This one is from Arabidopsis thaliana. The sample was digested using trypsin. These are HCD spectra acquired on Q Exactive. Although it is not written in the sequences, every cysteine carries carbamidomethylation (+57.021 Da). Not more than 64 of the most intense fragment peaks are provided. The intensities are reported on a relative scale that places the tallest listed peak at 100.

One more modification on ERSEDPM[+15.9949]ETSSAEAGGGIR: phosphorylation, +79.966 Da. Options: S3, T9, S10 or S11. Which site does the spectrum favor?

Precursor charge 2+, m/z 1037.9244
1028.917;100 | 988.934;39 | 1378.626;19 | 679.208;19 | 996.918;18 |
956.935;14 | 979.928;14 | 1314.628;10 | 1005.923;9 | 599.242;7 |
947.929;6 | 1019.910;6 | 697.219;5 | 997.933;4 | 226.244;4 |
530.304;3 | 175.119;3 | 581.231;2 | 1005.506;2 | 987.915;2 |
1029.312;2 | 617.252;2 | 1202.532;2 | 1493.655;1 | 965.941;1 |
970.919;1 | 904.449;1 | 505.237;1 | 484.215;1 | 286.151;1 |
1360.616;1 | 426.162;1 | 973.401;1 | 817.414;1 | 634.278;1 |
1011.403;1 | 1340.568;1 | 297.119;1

So it is S3: ERS[+79.9663]EDPM[+15.9949]ETSSAEAGGGIR. Modification at S3 explains b5 at 697.219, y14 at 1378.626 and y15 at 1493.655; modification at T9 does not. Agreement with b5 at 697.219, y14 at 1378.626 and y15 at 1493.655 is found for S3 but not for S10. Ion evidence (b5 at 697.219, y14 at 1378.626 and y15 at 1493.655) fits S3, not S11.

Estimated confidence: near certain
Ion assignments:
1028.917 precursor-H2O^2+
988.934 precursor-H3PO4^2+
1378.626 y14
679.208 b5-H2O
1314.628 y14-CH4SO
1005.923 precursor-CH4SO^2+
599.242 b5-H3PO4
697.219 b5
530.304 y6
175.119 y1
1493.655 y15
904.449 y10
484.215 b4-H3PO4
286.151 b2
1360.616 y14-H2O
973.401 y18^2+
817.414 y9